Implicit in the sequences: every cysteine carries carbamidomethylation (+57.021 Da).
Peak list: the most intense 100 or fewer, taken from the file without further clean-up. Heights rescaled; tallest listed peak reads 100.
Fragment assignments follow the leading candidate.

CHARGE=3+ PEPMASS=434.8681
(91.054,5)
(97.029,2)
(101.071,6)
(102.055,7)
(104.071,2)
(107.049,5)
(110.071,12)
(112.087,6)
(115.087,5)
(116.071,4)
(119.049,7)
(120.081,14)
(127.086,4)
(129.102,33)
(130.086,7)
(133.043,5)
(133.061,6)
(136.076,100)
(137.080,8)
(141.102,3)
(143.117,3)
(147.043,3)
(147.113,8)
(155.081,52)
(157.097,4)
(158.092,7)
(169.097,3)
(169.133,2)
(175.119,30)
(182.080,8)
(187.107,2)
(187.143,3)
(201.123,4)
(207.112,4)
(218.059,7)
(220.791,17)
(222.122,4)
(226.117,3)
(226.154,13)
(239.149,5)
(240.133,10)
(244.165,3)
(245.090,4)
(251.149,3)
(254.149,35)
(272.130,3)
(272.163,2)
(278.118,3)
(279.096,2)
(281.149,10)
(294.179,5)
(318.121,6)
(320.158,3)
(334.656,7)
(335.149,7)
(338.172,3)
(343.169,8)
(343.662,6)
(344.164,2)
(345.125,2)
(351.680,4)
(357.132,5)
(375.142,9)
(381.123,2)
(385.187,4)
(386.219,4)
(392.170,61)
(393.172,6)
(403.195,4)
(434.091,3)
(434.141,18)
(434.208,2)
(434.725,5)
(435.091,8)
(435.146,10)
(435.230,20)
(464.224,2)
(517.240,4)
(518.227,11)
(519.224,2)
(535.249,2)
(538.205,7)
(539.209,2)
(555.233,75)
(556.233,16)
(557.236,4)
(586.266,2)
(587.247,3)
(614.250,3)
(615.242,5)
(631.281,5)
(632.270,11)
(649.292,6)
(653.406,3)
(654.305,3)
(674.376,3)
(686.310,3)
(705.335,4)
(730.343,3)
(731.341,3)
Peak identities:
a1: 101.071
imm R-NH3: 112.087
imm C(cam): 133.043
imm Y: 136.076
imm Y M+1: 137.080
y1-NH3: 158.092
y1: 175.119
GC internal: 218.059
b2-H2O: 239.149
b2-NH3: 240.133
y4(2+): 278.118
YD internal: 279.096
y2-NH3: 318.121
VYG internal: 320.158
y2: 335.149
y3-NH3: 375.142
YGC internal: 381.123
y3: 392.170
y3 M+1: 393.172
b3-NH3: 403.195
b4-H2O: 517.240
b4-NH3: 518.227
b4: 535.249
y4-NH3: 538.205
y4-NH3 M+1: 539.209
y4: 555.233
y4 M+1: 556.233
y4 M+2: 557.236
b5-H2O: 631.281
b5-NH3: 632.270
b5: 649.292
y5: 654.305
b6-H2O: 730.343
b6-NH3: 731.341
Call: QKYDNVYGCR
Chance of being right: 0.99
Modified residues: only the fixed ones; Calculated monoisotopic mass: 1301.5823 Da; Error: +0.2 ppm; Share of listed intensity explained: 49%; Cleavages seen: 6 of 9; Source protein: Adenosylhomocysteinase (PFE1050w, P50250); Location: 231-240; Organism: Plasmodium falciparum

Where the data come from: Species sampled: Plasmodium falciparum 3D7. Recorded for this sample: treatment: Myc-Trap immunoprecipitation; extract: anti-Myc immunoprecipitate eluate. Proteins were proteolysed with trypsin. Instrument: Q Exactive HF; fragmentation: HCD.